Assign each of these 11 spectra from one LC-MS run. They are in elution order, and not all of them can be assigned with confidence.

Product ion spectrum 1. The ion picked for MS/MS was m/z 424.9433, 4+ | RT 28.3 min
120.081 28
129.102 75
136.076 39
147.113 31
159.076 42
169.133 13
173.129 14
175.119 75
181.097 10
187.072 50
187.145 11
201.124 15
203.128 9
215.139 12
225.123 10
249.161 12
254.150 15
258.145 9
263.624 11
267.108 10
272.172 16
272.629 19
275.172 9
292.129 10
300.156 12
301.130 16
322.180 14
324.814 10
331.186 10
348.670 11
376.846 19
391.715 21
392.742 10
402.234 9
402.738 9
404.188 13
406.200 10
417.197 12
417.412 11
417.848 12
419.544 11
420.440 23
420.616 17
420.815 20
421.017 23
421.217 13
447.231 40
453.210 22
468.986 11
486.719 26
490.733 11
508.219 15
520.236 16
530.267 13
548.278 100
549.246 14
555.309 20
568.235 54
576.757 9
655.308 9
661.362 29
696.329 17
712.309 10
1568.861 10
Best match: HYKDGDFHKDYDR via the M+1 peak (99%)
Ion assignments: 120.081 = imm. F; 136.076 = imm. Y; 175.119 = y1; 263.624 = b4-H2O++; 272.629 = b4++; 301.130 = b2; 348.670 = y5++; 376.846 = b9+++; 417.197 = y6++; 420.440 = precursor-NH3++++; 453.210 = y3; 490.733 = y7++; 520.236 = y12+++; 568.235 = y4; 576.757 = y9++; 696.329 = y5

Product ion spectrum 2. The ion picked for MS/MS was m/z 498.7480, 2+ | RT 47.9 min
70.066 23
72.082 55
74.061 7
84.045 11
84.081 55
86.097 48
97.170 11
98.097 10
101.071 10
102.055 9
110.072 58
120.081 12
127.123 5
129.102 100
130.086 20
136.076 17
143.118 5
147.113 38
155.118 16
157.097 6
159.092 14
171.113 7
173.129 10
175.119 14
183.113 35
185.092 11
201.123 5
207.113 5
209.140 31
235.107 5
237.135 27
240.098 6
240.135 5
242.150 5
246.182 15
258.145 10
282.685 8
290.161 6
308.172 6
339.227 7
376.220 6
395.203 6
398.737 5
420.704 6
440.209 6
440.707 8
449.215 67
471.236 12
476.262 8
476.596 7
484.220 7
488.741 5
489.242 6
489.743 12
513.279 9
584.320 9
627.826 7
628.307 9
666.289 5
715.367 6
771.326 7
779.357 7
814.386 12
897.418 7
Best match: not identified

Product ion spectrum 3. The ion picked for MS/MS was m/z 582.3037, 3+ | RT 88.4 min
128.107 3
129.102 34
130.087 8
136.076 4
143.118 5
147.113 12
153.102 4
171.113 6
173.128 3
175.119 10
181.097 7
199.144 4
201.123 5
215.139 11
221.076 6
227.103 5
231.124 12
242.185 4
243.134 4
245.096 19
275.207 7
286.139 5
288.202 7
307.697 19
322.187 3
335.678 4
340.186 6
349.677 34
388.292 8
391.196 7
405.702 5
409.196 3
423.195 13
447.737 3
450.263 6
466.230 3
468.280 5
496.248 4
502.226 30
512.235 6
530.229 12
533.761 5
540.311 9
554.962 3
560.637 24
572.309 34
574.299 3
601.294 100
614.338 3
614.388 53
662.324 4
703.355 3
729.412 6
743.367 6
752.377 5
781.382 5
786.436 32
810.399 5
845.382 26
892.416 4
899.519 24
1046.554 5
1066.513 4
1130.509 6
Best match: TRDEVPM[Oxidation]LGDPELKK via the M+1 peak (99%)
Ion assignments: 129.102 = y1-H2O; 130.087 = y1-NH3; 143.118 = LG-CO internal; 147.113 = y1; 171.113 = LG internal; 215.139 = EL-CO internal; 227.103 = PE internal; 242.185 = LK internal; 243.134 = EL internal; 245.096 = PM[Oxidation] internal; 275.207 = y2; 286.139 = LGD internal; 307.697 = y5++; 340.186 = PEL internal; 349.677 = b6++; 388.292 = y3; 423.195 = b7++; 450.263 = y8++; 468.280 = PELK internal; 502.226 = b4; 530.229 = PM[Oxidation]LGD internal; 540.311 = y10-CH4SO++; 560.637 = precursor-CH4SO+++; 572.309 = y10++; 601.294 = b5; 614.388 = y5; 729.412 = y6; 781.382 = b7-CH4SO; 786.436 = y7; 845.382 = b7; 899.519 = y8; 1046.554 = y9; 1066.513 = b10-CH4SO; 1130.509 = b10

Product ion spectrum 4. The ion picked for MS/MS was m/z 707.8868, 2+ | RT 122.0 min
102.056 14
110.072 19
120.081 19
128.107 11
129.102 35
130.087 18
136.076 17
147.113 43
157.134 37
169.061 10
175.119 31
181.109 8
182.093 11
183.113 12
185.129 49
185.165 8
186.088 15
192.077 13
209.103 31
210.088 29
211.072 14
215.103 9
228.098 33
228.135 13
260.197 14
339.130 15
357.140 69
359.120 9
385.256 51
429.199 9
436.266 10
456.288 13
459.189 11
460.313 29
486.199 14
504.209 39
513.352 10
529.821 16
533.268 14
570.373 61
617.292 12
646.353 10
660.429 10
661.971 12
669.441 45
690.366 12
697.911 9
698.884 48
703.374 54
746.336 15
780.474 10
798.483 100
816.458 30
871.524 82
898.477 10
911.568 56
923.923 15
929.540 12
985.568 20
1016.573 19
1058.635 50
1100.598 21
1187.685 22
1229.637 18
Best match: [Acetyl]-ANEFIEVGKPLR (80%); alternatively another sequence or form (20%)
Ion assignments: 102.056 = imm. E; 120.081 = imm. F; 175.119 = y1; 210.088 = b2-H2O; 211.072 = b2-NH3; 228.098 = b2; 339.130 = b3-H2O; 357.140 = b3; 385.256 = y3; 456.288 = y8++; 486.199 = b4-H2O; 504.209 = b4; 513.352 = y4; 529.821 = y9++; 570.373 = y5; 617.292 = b5; 669.441 = y6; 698.884 = precursor-H2O++; 746.336 = b6; 780.474 = y7-H2O; 798.483 = y7; 911.568 = y8; 1058.635 = y9; 1187.685 = y10

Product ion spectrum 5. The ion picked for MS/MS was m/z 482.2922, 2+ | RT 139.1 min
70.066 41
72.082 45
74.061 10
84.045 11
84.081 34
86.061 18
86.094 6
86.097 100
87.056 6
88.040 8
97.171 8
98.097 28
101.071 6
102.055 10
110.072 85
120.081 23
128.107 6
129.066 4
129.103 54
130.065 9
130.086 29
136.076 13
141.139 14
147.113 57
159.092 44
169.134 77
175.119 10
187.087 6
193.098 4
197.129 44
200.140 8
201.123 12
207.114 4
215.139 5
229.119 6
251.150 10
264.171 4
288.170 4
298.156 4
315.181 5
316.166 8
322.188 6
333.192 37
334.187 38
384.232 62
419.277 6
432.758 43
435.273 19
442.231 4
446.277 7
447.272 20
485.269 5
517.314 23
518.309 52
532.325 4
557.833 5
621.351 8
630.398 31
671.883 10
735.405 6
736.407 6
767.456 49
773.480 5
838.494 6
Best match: [Delta:H(2)C(2)]-VAHLAIWK (85%); alternatively another sequence or form (15%)
Ion assignments: 72.082 = imm. V; 84.081 = imm. K-NH3; 86.097 = imm. L/I; 98.097 = a1; 110.072 = imm. H; 129.103 = y1-H2O; 130.086 = y1-NH3; 147.113 = y1; 159.092 = imm. W; 169.134 = a2; 197.129 = b2; 251.150 = HL internal; 315.181 = y2-H2O; 316.166 = y2-NH3; 322.188 = AHL internal; 333.192 = y2; 334.187 = b3; 384.232 = y6++; 419.277 = a4; 435.273 = HLAI internal; 446.277 = y3; 447.272 = b4; 517.314 = y4; 518.309 = b5; 630.398 = y5; 767.456 = y6; 838.494 = y7

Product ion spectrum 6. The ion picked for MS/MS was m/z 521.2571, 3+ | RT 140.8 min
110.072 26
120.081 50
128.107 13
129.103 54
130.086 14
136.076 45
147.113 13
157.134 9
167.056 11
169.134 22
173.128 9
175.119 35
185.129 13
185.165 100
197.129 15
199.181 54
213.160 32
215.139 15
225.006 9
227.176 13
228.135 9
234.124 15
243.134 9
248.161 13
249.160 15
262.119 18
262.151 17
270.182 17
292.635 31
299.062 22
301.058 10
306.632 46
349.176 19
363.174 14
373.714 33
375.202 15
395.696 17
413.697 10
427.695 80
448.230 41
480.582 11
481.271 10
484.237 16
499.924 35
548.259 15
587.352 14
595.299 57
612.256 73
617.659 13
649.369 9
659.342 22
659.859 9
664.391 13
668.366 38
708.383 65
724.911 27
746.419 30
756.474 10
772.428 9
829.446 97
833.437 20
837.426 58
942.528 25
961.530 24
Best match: [Acetyl]-M[Oxidation]REHLELFWSR (75%); alternatively another sequence or form (25%)
Ion assignments: 110.072 = imm. H; 120.081 = imm. F; 175.119 = y1; 262.151 = y2; 306.632 = b4++; 363.174 = b5++; 427.695 = b6++; 448.230 = y3; 484.237 = b7++; 499.924 = precursor-CH4SO+++; 548.259 = b4-CH4SO; 595.299 = y4; 612.256 = b4; 708.383 = y5; 837.426 = y6

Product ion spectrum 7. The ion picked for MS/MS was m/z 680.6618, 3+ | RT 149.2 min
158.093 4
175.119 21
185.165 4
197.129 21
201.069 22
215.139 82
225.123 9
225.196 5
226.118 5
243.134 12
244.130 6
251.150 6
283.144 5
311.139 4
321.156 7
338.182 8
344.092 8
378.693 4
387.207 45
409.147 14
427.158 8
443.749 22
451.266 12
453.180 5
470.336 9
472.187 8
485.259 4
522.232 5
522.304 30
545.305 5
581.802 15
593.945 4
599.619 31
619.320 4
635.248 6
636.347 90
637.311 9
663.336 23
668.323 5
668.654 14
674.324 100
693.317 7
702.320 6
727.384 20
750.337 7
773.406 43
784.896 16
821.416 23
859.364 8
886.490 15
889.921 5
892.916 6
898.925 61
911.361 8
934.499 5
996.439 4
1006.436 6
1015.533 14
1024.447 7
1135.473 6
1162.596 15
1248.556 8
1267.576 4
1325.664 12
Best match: EIC[Nethylmaleimide]DKYFELHNAIYR via the M+1 peak (99%)
Ion assignments: 158.093 = y1-NH3; 175.119 = y1; 215.139 = a2; 225.123 = b2-H2O; 243.134 = b2; 244.130 = DK internal; 251.150 = LH internal; 283.144 = YF-CO internal; 311.139 = YF internal; 321.156 = y2-NH3; 338.182 = y2; 344.092 = C[Nethylmaleimide]D internal; 378.693 = y6-NH3++; 387.207 = y6++; 443.749 = y7++; 451.266 = y3; 453.180 = b3-H2O; 472.187 = C[Nethylmaleimide]DK internal; 522.304 = y4; 581.802 = y9++; 599.619 = y13+++; 619.320 = y5-NH3; 635.248 = C[Nethylmaleimide]DKY internal; 636.347 = y5; 637.311 = y14+++; 663.336 = y10++; 674.324 = precursor-H2O+++; 693.317 = b10-H2O++; 702.320 = b10++; 727.384 = y11++; 750.337 = b11-H2O++; 773.406 = y6; 784.896 = y12++; 859.364 = b6-H2O; 886.490 = y7; 889.921 = y13-H2O++; 898.925 = y13++; 1006.436 = b7-H2O; 1015.533 = y8; 1024.447 = b7; 1135.473 = b8-H2O; 1162.596 = y9; 1248.556 = b9-H2O; 1325.664 = y10

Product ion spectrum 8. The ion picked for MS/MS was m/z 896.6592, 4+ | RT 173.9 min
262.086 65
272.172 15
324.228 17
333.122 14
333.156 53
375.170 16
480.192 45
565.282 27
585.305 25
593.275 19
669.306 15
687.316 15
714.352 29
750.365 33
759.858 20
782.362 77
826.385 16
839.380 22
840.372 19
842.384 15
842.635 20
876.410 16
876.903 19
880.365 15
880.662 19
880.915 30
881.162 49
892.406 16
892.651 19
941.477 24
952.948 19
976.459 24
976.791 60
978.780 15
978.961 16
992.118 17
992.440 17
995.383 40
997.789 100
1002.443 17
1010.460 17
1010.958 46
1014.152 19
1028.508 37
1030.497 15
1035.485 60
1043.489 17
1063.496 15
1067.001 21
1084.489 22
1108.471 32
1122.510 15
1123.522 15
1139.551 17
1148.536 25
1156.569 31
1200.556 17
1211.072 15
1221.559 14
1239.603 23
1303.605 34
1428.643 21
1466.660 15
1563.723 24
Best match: FANM[Oxidation]LGEDVASHYLDLNNPYMQSNIEYM[Dioxidation]KK (25%); alternatively FANM[Oxidation]LGEDVASHYLDLNNPYM[Dioxidation]QSNIEYMKK (15%); alternatively another sequence or form (60%)
The fragments leave the site open.
Ion assignments for the first candidate: 262.086 = NM[Oxidation] internal; 333.122 = ANM[Oxidation] internal; 333.156 = b3; 375.170 = NM[Oxidation]L internal; 480.192 = b4; 565.282 = a5; 593.275 = b5; 782.362 = y12++; 839.380 = y13++; 840.372 = b15++; 880.662 = precursor-CH4SO++++; 880.915 = precursor-CH4SO++++ M+1; 881.162 = precursor-CH4SO++++ M+2; 892.406 = precursor-NH3++++; 892.651 = precursor-NH3++++ M+1; 952.948 = y15++; 978.780 = y24+++; 997.789 = y25+++; 1002.443 = b18-NH3++; 1010.460 = y16++; 1010.958 = b18++; 1035.485 = y26+++; 1067.001 = y17++; 1084.489 = y27+++; 1122.510 = y28+++; 1148.536 = y18++; 1303.605 = y10; 1466.660 = y11; 1563.723 = y12

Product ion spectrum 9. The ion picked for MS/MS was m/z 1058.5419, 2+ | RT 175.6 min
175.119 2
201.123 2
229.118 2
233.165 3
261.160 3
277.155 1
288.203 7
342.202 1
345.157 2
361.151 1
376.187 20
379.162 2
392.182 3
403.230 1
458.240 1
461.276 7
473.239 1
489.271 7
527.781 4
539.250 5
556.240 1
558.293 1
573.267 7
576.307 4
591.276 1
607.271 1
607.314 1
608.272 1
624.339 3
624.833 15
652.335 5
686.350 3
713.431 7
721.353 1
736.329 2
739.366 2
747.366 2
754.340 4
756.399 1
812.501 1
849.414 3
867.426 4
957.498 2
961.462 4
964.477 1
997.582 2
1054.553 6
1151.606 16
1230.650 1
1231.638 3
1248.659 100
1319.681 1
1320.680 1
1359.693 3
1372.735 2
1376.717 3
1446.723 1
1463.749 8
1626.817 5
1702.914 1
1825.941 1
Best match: FIDIYSQPPPPISQEDLR via the M+1 peak (99%)
Ion assignments: 175.119 = y1; 201.123 = IS internal; 229.118 = ID internal; 233.165 = a2; 261.160 = b2; 277.155 = IY internal; 288.203 = y2; 342.202 = IDI internal; 361.151 = YSQ-H2O internal; 376.187 = b3; 379.162 = YSQ internal; 392.182 = DIY internal; 403.230 = y3; 461.276 = a4; 489.271 = b4; 527.781 = y9++; 576.307 = y10++; 624.339 = a5; 624.833 = y11++; 652.335 = b5; 721.353 = b6-H2O; 739.366 = b6; 747.366 = y6; 849.414 = b7-H2O; 867.426 = b7; 957.498 = y8; 964.477 = b8; 1054.553 = y9; 1151.606 = y10; 1230.650 = y11-H2O; 1231.638 = y11-NH3; 1248.659 = y11; 1359.693 = y12-NH3; 1376.717 = y12; 1446.723 = y13-NH3; 1463.749 = y13; 1626.817 = y14

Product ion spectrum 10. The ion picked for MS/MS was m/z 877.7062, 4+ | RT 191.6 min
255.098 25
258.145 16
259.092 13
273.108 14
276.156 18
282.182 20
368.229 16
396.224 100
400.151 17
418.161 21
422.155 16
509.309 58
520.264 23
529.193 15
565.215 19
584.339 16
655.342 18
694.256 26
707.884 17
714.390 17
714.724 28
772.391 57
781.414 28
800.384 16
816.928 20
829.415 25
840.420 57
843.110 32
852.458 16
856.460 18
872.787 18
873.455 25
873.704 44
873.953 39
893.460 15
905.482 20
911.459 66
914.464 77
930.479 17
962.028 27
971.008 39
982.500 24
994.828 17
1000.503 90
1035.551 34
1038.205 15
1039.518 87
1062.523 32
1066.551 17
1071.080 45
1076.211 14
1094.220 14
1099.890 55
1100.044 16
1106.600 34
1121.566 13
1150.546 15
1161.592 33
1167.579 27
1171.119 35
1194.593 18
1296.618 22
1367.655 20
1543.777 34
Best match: [Delta:H(2)C(2)]-LAANLPLNSERHPLQELFAAEQGAAGQHLEEK (85%); alternatively another sequence or form (15%)
Ion assignments: 258.145 = y2-H2O; 259.092 = EE internal; 276.156 = y2; 282.182 = b3; 368.229 = a4; 396.224 = b4; 509.309 = b5; 520.264 = y10++; 655.342 = y5; 714.390 = b19+++; 714.724 = b19+++ M+1; 840.420 = y7; 873.455 = precursor-NH3++++; 873.704 = precursor-NH3++++ M+1; 873.953 = precursor-NH3++++ M+2; 905.482 = b16++; 911.459 = y8; 962.028 = b17++; 982.500 = y9; 1000.503 = y27+++; 1038.205 = y28+++; 1039.518 = y10; 1071.080 = b19++; 1076.211 = y29+++; 1099.890 = y30+++; 1106.600 = b20++; 1150.546 = y11-NH3; 1167.579 = y11; 1171.119 = b21++; 1296.618 = y12; 1367.655 = y13

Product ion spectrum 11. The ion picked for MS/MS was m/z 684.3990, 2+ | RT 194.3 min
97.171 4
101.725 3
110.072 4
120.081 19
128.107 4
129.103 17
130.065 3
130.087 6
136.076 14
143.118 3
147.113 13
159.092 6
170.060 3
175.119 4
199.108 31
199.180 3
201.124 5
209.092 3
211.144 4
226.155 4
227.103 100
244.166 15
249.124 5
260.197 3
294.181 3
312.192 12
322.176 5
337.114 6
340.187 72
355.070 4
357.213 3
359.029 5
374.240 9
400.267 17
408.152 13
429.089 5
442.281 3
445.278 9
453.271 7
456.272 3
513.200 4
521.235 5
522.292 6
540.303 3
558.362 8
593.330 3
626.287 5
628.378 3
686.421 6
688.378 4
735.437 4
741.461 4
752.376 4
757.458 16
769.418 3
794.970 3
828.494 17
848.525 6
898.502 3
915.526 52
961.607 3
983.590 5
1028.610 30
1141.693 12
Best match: [Delta:H(2)C(2)]-EALLSAAQLANLK (85%); alternatively another sequence or form (15%)
Ion assignments: 129.103 = y1-H2O; 130.087 = y1-NH3; 147.113 = y1; 199.108 = a2; 201.124 = LS internal; 209.092 = b2-H2O; 227.103 = b2; 260.197 = y2; 312.192 = a3; 322.176 = b3-H2O; 340.187 = b3; 357.213 = y3-NH3; 374.240 = y3; 445.278 = y4; 453.271 = b4; 522.292 = b5-H2O; 540.303 = b5; 558.362 = y5; 593.330 = b6-H2O; 686.421 = y6; 757.458 = y7; 828.494 = y8; 898.502 = y9-NH3; 915.526 = y9; 1028.610 = y10; 1141.693 = y11

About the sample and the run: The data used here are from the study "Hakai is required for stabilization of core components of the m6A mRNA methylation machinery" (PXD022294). Organism of origin: Drosophila melanogaster. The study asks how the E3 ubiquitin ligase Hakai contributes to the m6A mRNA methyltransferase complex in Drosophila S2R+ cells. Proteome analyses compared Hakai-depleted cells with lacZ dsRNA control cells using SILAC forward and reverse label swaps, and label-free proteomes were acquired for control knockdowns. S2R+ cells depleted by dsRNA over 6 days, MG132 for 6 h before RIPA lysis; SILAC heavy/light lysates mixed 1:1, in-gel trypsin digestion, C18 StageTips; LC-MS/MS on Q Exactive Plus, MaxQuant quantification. Experimental condition: strain: S2R+; material: cells; genotype: control knockdown (lacZ dsRNA). The peptides come from proteins digested with trypsin. The fragmentation method was HCD, and the measurements were made on Q Exactive Plus.